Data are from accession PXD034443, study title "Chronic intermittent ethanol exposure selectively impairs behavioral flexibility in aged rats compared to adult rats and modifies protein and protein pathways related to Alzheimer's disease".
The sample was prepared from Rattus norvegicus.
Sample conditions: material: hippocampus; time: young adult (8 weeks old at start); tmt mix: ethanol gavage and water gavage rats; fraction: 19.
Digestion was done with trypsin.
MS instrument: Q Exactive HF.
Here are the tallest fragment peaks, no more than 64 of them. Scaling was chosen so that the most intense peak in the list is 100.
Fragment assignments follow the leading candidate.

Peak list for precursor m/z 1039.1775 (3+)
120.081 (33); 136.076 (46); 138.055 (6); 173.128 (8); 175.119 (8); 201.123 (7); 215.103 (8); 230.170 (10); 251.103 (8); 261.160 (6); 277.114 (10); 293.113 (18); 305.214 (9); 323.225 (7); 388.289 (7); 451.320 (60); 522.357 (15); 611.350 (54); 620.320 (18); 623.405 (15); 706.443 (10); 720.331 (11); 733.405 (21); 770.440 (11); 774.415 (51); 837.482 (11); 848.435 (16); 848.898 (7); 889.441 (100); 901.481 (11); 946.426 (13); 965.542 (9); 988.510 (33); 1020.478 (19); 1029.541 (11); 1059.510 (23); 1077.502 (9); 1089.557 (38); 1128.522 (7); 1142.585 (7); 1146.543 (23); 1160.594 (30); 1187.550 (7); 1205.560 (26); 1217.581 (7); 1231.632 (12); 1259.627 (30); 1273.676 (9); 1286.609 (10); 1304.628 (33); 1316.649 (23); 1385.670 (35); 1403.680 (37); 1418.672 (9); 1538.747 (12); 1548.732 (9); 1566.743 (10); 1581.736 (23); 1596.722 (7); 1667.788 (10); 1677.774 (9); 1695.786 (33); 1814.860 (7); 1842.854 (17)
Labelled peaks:
- 451.320: y1
- 611.350: y2
- 774.415: y3
- 889.441: y4
- 988.510: y5
- 1089.557: y6
- 1160.594: y7
- 1273.676: y8
- 215.103: b2
- 720.331: b6
- 946.426: b8
- 1059.510: b9
- 1146.543: b10
- 1259.627: b11
- 1316.649: b12
- 1403.680: b13
- 1566.743: b14
- 1695.786: b15
- 1842.854: b16
- 1142.585: y7-H2O
- 1128.522: b10-H2O
- 1385.670: b13-H2O
- 1548.732: b14-H2O
- 1677.774: b15-H2O
- 1231.632: a11
- 1538.747: a14
- 1667.788: a15
- 1814.860: a16
- 173.128: internal-LS-CO
- 201.123: internal-LS
- 251.103: internal-SY
- 261.160: internal-FL
- 293.113: internal-YE
- 120.081: imm(F)
- 136.076: imm(Y)
- 305.214: cleaved tag
Best match: VDAYDRPELSLGSYEFLATVDYC(cam)K(tmtpro) (prob. 99%)
Molecular formula: C134[13C]7H212N30[15N]2O45S
Calculated monoisotopic mass: 3114.5181 Da
Mass error: -2.4 ppm
Explained intensity: 71%
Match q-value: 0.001
Source protein: SEC24 homolog C, COPII coat complex component (Sec24c, A0A0G2K626)
Residues: 495-518
Residues the ladder does not order: V1-D2, A3-R6, P7-E8